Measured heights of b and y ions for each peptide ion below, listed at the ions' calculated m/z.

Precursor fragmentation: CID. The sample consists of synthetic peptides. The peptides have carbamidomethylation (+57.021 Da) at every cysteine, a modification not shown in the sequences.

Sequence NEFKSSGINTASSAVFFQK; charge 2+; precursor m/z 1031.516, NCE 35
[391.161,0.11] b3
[422.240,0.09] y3
[519.256,0.03] b4
[539.762,0.01] b10^2+
[569.308,0.23] y4
[606.288,0.05] b5
[618.796,0.01] b12^2+
[656.848,0.01] y12^2+
[668.377,0.08] y5
[685.359,0.01] y13^2+
[693.320,0.04] b6
[739.414,0.07] y6
[747.365,0.01] b15^2+
[750.342,0.02] b7
[772.391,0.76] y15^2+
[820.899,0.02] b16^2+
[826.446,0.08] y7
[836.439,0.18] y16^2+
[863.426,0.10] b8
[894.434,0.02] b17^2+
[909.973,0.54] y17^2+
[913.478,0.17] y8
[958.463,0.05] b18^2+
[974.494,1.00] y18^2+
[977.469,0.06] b9
[984.515,0.13] y9
[1078.516,0.04] b10
[1085.563,0.11] y10
[1149.553,0.06] b11
[1199.605,0.27] y11
[1236.585,0.03] b12
[1312.690,0.06] y12
[1323.618,0.03] b13
[1369.711,0.14] y13
[1394.655,0.04] b14
[1456.743,0.17] y14
[1493.723,0.12] b15
[1543.775,0.29] y15
[1640.792,0.06] b16
[1671.870,0.03] y16
[1787.860,0.03] b17

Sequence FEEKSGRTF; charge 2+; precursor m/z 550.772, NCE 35
[166.086,0.06] y1
[240.632,0.03] y4^2+
[267.134,0.06] y2
[277.118,0.07] b2
[311.148,0.02] b5^2+
[339.658,0.08] b6^2+
[348.195,0.21] y6^2+
[406.161,0.08] b3
[412.717,0.20] y7^2+
[417.709,0.07] b7^2+
[423.235,0.04] y3
[468.233,0.27] b8^2+
[477.238,0.23] y8^2+
[480.257,0.35] y4
[534.256,0.10] b4
[567.289,1.00] y5
[621.288,0.04] b5
[678.309,0.04] b6
[695.383,0.35] y6
[824.426,0.20] y7
[834.410,0.04] b7
[935.458,0.02] b8

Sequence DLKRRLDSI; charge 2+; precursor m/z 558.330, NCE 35
[334.161,0.02] y3
[335.211,0.03] b5^2+
[391.753,0.20] b6^2+
[444.275,0.17] y7^2+
[449.267,1.00] b7^2+
[492.783,0.15] b8^2+
[500.817,0.85] y8^2+
[513.314,0.01] b4
[603.346,0.02] y5

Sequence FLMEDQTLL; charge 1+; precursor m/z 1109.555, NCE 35
[589.319,0.03] y5
[636.270,0.08] b5
[718.362,0.12] y6
[764.328,0.17] b6
[849.402,0.16] y7
[865.376,0.34] b7
[962.486,0.02] y8
[978.460,1.00] b8

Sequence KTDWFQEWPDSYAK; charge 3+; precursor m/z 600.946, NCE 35
[340.666,0.29] y6^2+
[403.695,0.05] b6^2+
[433.706,0.15] y7^2+
[468.245,0.13] y4
[498.227,0.01] y8^2+
[531.256,0.06] b4
[561.256,0.33] b8^2+
[562.256,0.58] y9^2+
[583.272,0.06] y5
[609.783,0.02] b9^2+
[635.791,0.03] y10^2+
[678.325,0.09] b5
[680.325,1.00] y6
[806.383,0.06] b6
[827.862,0.03] b13^2+
[836.868,0.01] y13^2+
[866.404,0.11] y7
[935.426,0.18] b7
[995.447,0.07] y8
[1121.505,0.08] b8
[1123.505,0.02] y9

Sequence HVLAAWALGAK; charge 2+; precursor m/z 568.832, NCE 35
[237.135,0.32] b2
[275.171,0.02] y3
[350.219,0.04] b3
[388.255,0.02] y4
[421.256,0.03] b4
[459.293,0.02] y5
[460.261,0.01] b9^2+
[492.293,0.03] b5
[645.372,0.06] y6
[678.372,0.02] b6
[716.409,0.09] y7
[749.409,0.02] b7
[787.446,0.20] y8
[862.493,0.04] b8
[900.530,1.00] y9
[919.515,0.02] b9
[990.552,0.03] b10
[999.599,0.11] y10

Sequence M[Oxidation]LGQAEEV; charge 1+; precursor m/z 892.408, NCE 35
[261.127,0.02] b2
[318.148,0.02] b3
[446.207,0.21] b4
[447.209,0.03] y4
[517.244,0.32] b5
[575.267,0.08] y5
[632.289,0.21] y6
[646.286,0.53] b6
[745.373,0.04] y7
[775.329,1.00] b7

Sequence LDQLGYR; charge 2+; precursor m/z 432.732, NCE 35
[175.119,0.07] y1
[229.118,0.23] b2
[318.677,0.30] y5^2+
[338.182,0.12] y2
[357.177,0.37] b3
[376.190,0.03] y6^2+
[395.204,1.00] y3
[470.261,0.34] b4
[508.288,0.41] y4
[527.282,0.04] b5
[636.346,0.49] y5
[690.346,0.03] b6
[751.373,0.12] y6

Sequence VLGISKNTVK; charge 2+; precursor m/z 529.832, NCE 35
[213.160,0.13] b2
[246.181,0.02] y2
[270.181,0.14] b3
[338.703,0.05] y6^2+
[347.229,0.02] y3
[356.721,0.03] b7^2+
[383.265,0.07] b4
[395.245,0.04] y7^2+
[407.245,0.02] b8^2+
[423.756,1.00] y8^2+
[456.779,0.02] b9^2+
[461.272,0.07] y4
[470.297,0.02] b5
[480.298,0.43] y9^2+
[589.367,0.09] y5
[598.392,0.03] b6
[676.399,0.59] y6
[712.435,0.02] b7
[789.483,0.07] y7
[813.483,0.07] b8
[846.504,0.74] y8
[912.551,0.22] b9
[959.588,0.02] y9

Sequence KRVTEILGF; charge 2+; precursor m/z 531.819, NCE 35
[166.086,0.19] y1
[223.108,0.37] y2
[243.163,0.02] b4^2+
[285.203,0.06] b2
[307.685,0.01] b5^2+
[336.192,0.18] y3
[364.227,0.20] b6^2+
[384.272,0.06] b3
[420.769,0.87] b7^2+
[449.276,0.41] y4
[467.771,0.03] y8^2+
[485.319,0.05] b4
[614.362,0.26] b5
[727.446,1.00] b6
[840.530,0.68] b7
[897.552,0.15] b8
[934.536,0.03] y8

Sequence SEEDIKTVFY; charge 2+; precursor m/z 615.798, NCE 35
[182.081,0.22] y1
[217.082,0.19] b2
[329.150,1.00] y2
[346.124,0.09] b3
[428.218,0.03] y3
[443.239,0.08] y7^2+
[461.151,0.14] b4
[507.761,0.06] y8^2+
[525.261,0.10] b9^2+
[529.266,0.08] y4
[572.282,0.02] y9^2+
[574.235,0.46] b5
[657.361,0.67] y5
[702.330,0.05] b6
[770.445,0.16] y6
[803.378,0.07] b7
[885.472,0.48] y7
[902.447,0.87] b8
[1014.514,0.47] y8
[1049.515,0.90] b9

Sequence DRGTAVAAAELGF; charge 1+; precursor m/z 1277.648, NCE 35
[742.384,0.02] b8
[813.421,0.03] b9
[942.464,0.21] b10
[1055.548,0.03] b11
[1112.569,0.12] b12
[1162.621,1.00] y12

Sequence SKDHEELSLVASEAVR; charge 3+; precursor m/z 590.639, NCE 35
[175.119,0.01] y1
[274.187,0.06] y2
[316.672,0.01] y6^2+
[345.224,0.11] y3
[366.206,0.04] y7^2+
[420.198,0.07] b7^2+
[422.748,0.03] y8^2+
[463.714,0.11] b8^2+
[468.220,0.02] b4
[474.267,0.19] y4
[520.256,0.83] b9^2+
[561.299,0.84] y5
[569.791,0.99] b10^2+
[597.263,0.03] b5
[605.309,0.37] b11^2+
[632.336,1.00] y6
[648.825,0.14] b12^2+
[713.346,0.20] b13^2+
[726.305,0.02] b6
[731.405,0.40] y7
[748.865,0.20] b14^2+
[798.399,0.18] b15^2+
[839.389,0.05] b7
[844.489,0.04] y8
[926.421,0.05] b8
[931.521,0.03] y9
[1039.505,0.08] b9
[1138.574,0.02] b10